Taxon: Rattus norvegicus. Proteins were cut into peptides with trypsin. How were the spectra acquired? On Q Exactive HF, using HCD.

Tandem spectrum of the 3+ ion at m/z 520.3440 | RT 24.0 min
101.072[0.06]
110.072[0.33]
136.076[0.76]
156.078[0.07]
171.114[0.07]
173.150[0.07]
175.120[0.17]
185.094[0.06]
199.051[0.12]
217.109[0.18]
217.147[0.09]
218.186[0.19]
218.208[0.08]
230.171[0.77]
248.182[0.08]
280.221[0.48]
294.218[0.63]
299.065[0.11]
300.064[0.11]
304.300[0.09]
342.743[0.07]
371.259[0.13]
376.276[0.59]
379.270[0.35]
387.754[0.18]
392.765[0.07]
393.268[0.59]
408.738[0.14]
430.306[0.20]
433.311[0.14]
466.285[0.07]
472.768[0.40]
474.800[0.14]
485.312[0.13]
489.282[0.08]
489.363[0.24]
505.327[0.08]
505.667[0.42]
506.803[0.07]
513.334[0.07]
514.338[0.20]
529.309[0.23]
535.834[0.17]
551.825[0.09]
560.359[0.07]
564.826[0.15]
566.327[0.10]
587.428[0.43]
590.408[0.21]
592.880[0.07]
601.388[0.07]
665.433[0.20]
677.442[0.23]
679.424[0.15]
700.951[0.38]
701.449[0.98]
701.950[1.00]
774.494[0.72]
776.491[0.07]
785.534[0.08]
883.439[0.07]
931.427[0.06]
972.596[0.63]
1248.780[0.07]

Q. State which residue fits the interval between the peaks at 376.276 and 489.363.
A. Between the peaks lies a gap of 113.087, matching leucine or isoleucine (L/I), for which the residue mass is 113.084.

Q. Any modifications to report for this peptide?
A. Yep: a TMT 6/10/11-plex tag on the N-terminus, a TMT 6/10/11-plex tag on K1 and a TMT 6/10/11-plex tag on K8.

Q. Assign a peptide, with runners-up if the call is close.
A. {"(tmt)-K(tmt)PTPSTLK(tmt)": "confident, 99%"}

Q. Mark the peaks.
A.
- 230.171: intact tag
- 294.218: b1^2+
- 342.743: b2^2+
- 376.276: y1
- 387.754: y5^2+
- 393.268: b3^2+
- 485.312: b5^2+
- 489.363: y2
- 514.338: parent-H2O^3+
- 535.834: b6^2+
- 587.428: b1
- 590.408: y3
- 677.442: y4
- 774.494: y5
- 785.534: b3
- 972.596: y7

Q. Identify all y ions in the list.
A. y1, y2, y3, y4, y5 and y7.

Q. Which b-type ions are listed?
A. b1, b2, b3, b5 and b6.